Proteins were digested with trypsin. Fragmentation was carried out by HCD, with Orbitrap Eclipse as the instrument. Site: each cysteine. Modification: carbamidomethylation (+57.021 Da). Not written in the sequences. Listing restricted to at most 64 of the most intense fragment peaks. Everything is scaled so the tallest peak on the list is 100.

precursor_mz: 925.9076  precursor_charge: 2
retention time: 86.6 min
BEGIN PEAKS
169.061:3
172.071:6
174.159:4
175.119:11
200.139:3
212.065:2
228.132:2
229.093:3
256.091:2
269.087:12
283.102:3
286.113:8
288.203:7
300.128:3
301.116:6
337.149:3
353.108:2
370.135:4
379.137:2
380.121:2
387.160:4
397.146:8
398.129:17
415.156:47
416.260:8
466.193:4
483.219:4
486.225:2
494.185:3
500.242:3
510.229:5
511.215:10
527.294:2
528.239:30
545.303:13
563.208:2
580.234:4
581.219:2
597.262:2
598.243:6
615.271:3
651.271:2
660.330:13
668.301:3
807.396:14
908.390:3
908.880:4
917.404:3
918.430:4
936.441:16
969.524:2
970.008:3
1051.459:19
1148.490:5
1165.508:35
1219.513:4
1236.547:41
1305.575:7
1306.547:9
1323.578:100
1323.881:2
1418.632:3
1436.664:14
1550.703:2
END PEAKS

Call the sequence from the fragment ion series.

The 2+ precursor at m/z 925.9076 corresponds to a neutral mass of 1849.801 Da.

Start at 19.018 (water plus a proton) and follow the y series from the C-terminus:
y1 175.119: +156.101 = R
y2 288.203: +113.084 = L/I
y3 416.260: +128.057 = Q
y4 545.303: +129.043 = E
y5 660.330: +115.027 = D
y6 807.396: +147.066 = F
y7 936.441: +129.045 = E
y8 1051.459: +115.018 = D
y9 1165.508: +114.049 = N
y10 1236.547: +71.039 = A
y11 1323.578: +87.031 = S
y12 1436.664: +113.086 = L/I
y13 1550.703: +114.039 = N
Last y ion to whole peptide (MH+): 300.10 = a gap that may be H + Y, or N + W (this step gives no order)

Start at 1.007 (a proton) and follow the b series from the N-terminus:
b(n) 301.116: +300.109 = a gap that may be H + Y, or N + W (this step gives no order)
b(n) 415.156: +114.040 = N
b(n) 528.239: +113.083 = L/I
b(n) 615.271: +87.032 = S

Sequence with mass gaps: <gap 300.109>NLSANDEFDEQLR. L is written for L/I.

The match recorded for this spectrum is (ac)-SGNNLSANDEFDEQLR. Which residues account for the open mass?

300.109: (ac)-SGN, 300.107 by calculation
Total: 1849.808 Da calculated, 1849.801 Da from the precursor.

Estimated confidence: almost certain, 99%
Peak assignments:
175.12 y1
288.20 y2
416.26 y3
545.30 y4
660.33 y5
807.40 y6
936.44 y7
1051.46 y8
1165.51 y9
1236.55 y10
1323.58 y11
1436.66 y12
1550.70 y13
301.12 b3
415.16 b4
528.24 b5
615.27 b6
527.29 y4-H2O
918.43 y7-H2O
1148.49 y9-NH3
1219.51 y10-NH3
1305.58 y11-H2O
1306.55 y11-NH3
169.06 b2-H2O
283.10 b3-H2O
397.15 b4-H2O
398.13 b4-NH3
510.23 b5-H2O
511.22 b5-NH3
597.26 b6-H2O
598.24 b6-NH3
668.30 b7-H2O
387.16 a4
500.24 a5
917.40 parent-NH3²⁺
172.07 internal GN
200.14 internal NL-CO
228.13 internal NL
229.09 internal NN
286.11 internal GNN